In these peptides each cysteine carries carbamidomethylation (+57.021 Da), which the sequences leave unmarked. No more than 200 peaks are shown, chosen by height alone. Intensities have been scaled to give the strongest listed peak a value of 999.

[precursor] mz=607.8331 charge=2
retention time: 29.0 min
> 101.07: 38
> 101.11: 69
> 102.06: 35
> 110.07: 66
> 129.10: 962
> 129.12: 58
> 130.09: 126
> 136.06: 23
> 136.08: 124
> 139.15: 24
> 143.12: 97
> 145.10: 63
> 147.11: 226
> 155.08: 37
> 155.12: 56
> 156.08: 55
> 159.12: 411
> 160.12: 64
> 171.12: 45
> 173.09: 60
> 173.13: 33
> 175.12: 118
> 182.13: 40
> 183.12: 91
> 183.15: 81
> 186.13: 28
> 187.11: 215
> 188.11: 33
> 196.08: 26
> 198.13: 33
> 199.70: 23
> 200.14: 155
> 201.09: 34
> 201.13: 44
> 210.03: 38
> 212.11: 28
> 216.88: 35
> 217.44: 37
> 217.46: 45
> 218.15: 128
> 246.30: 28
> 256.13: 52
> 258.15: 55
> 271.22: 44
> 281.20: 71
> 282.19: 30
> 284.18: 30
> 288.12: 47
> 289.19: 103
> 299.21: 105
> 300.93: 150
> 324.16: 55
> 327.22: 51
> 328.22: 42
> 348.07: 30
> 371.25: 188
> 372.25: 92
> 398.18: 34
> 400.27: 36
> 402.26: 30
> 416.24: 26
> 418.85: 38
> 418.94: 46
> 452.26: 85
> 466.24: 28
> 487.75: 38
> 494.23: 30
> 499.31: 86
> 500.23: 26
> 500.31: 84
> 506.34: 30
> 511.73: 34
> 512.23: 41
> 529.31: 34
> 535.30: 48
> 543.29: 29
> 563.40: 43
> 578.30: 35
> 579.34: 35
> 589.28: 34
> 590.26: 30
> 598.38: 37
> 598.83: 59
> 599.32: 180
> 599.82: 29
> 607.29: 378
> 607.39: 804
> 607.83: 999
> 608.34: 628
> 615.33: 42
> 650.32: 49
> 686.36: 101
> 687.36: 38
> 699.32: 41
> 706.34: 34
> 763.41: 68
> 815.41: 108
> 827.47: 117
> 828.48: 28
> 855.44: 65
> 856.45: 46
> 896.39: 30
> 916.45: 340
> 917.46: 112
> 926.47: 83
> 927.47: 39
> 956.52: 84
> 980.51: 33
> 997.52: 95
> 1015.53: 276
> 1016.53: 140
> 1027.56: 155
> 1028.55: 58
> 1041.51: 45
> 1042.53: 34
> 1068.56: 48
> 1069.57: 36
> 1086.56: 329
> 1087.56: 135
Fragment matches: 147.11 is y1; 218.15 is y2; 289.19 is y3; 452.26 is y4; 615.33 is y5; 686.36 is y6; 815.41 is y7; 916.45 is y8; 1015.53 is y9; 1086.56 is y10; 200.14 is b2; 299.21 is b3; 400.27 is b4; 529.31 is b5; 763.41 is b7; 926.47 is b8; 997.52 is b9; 1068.56 is b10; 129.10 is y1-H2O; 130.09 is y1-NH3; 201.13 is y2-NH3; 182.13 is b2-H2O; 183.12 is b2-NH3; 281.20 is b3-H2O; 282.19 is b3-NH3; 101.11 is a1; 271.22 is a3; 598.83 is parent-H2O++; 599.32 is parent-NH3++; 607.83 is parent++; 398.18 is int(AYY); 102.06 is imm. E; 136.08 is imm. Y; 599.82 is parent-NH3++ iso1; 608.34 is parent++ iso1; 917.46 is y8 iso1; 927.47 is b8 iso1; 1016.53 is y9 iso1; 1087.56 is y10 iso1
Likeliest peptide: KAVTEAYYAAK (secure)
Mods: none | Chemical formula: C56H87N13O17 | Precursor mass error: +14.3 ppm | Organism: Brochothrix thermosphacta | Neutral mass: 1213.652 Da
Likely also present: SVAENNVQPVR, charge 2, m/z 606.83; its peaks: 175.12 is y1; 187.11 is b2; 258.15 is b3; 371.25 is y3; 499.31 is y4; 598.38 is y5

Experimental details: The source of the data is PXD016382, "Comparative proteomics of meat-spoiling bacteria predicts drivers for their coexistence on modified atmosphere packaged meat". Conditions of this sample: material: bacterial cells; medium: meat simulation medium; time: exponential growth phase. Protease for the digest: trypsin. Measured on Q Exactive HF-X (HCD).